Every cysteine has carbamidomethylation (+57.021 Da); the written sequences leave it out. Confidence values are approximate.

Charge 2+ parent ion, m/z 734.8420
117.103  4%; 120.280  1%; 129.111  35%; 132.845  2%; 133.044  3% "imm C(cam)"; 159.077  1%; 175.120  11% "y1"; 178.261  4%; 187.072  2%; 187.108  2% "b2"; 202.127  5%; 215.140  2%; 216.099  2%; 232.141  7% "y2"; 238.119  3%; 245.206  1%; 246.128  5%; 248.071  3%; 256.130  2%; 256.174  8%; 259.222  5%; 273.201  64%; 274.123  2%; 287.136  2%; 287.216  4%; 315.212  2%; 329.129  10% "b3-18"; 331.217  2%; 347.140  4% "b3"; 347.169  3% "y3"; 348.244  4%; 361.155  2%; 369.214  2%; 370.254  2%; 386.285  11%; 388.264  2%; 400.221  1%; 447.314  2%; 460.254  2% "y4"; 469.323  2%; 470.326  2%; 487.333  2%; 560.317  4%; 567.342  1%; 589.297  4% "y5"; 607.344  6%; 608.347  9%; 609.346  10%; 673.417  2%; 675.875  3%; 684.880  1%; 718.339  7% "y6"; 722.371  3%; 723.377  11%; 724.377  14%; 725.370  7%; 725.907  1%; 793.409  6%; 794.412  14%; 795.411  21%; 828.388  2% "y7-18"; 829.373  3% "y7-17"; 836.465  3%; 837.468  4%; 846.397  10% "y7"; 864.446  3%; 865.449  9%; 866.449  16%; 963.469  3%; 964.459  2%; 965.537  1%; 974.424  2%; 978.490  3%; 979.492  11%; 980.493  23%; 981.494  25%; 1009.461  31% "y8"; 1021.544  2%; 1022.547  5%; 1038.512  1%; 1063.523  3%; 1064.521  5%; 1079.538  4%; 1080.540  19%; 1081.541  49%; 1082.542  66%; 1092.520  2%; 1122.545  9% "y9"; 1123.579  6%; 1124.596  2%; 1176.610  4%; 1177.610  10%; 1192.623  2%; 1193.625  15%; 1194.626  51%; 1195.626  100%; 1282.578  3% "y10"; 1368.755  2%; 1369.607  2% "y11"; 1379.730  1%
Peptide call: VSCIYQEEIDGR
Reliability: good, 90%
Other candidates: none close
Modifications: only the fixed ones
Chemical formula: C61H97N17O23S
Precursor error: +2.1 ppm
Share of listed intensity explained: 13%
Cleavages seen: 11 of 11
Organism: Rhizobium etli
Neutral mass: 1467.669 Da

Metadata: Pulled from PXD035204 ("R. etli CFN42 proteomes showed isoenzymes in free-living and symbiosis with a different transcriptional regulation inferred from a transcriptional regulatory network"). organism=Rhizobium etli CFN 42. Sample conditions: strain: CFN42; material: free-living cells; setting: free-living culture; time: 6 h growth; medium: minimal medium with ammonium chloride and succinate. Digestion: trypsin. The spectra come from LTQ, and fragmentation was by HCD.